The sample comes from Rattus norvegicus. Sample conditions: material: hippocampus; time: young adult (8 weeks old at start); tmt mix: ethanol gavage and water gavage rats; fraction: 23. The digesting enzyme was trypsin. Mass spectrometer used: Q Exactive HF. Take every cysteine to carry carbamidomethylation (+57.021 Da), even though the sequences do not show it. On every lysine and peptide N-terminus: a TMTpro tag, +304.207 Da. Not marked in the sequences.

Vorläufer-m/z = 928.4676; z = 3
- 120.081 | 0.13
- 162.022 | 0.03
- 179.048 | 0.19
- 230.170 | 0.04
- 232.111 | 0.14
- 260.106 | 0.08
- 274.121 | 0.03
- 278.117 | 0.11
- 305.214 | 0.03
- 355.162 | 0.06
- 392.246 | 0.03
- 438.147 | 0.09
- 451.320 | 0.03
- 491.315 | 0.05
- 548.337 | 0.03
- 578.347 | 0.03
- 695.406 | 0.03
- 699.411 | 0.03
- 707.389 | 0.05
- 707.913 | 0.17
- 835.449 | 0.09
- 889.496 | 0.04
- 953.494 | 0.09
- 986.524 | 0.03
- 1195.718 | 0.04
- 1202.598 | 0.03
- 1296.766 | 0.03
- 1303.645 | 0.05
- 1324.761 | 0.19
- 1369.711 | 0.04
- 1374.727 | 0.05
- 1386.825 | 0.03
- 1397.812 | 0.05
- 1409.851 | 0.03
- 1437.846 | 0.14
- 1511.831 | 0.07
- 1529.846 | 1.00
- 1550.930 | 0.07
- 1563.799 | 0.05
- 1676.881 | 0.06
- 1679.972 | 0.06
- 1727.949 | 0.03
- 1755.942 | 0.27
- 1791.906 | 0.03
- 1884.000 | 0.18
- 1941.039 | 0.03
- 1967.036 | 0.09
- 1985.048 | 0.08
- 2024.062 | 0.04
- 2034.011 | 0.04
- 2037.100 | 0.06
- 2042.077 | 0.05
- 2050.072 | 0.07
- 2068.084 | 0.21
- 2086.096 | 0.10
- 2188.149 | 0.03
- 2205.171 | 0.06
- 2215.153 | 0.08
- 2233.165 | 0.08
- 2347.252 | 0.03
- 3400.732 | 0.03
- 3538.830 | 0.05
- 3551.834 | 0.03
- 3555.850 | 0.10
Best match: SVSEQFKDPEQTTFICVC
Reliability: 0.99
Other candidates: n/a
PTMs: only the fixed ones; Calculated mass: 2782.3803 Da; Share of listed intensity explained: 64%; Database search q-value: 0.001; Taxon: Rattus norvegicus; Specificity: one end was not made by the enzyme
Fragment matches: imm F (120.081), y1 (179.048), y2-H2O (260.106), internal-IC (274.121), y2 (278.117), whole tag (305.214), internal-PEQ (355.162), b1 (392.246), y3 (438.147), b2 (491.315), internal-KD (548.337), b3 (578.347), internal-FKD (695.406), b4 (707.389), b7++ (707.913), b5 (835.449), b8-H2O (1511.831), b8 (1529.846), a10 (1727.949), b10 (1755.942), b11 (1884.000), b12-H2O (1967.036), b12 (1985.048), b13-H2O (2068.084), b13 (2086.096), a14 (2205.171), b14-H2O (2215.153), b14 (2233.165)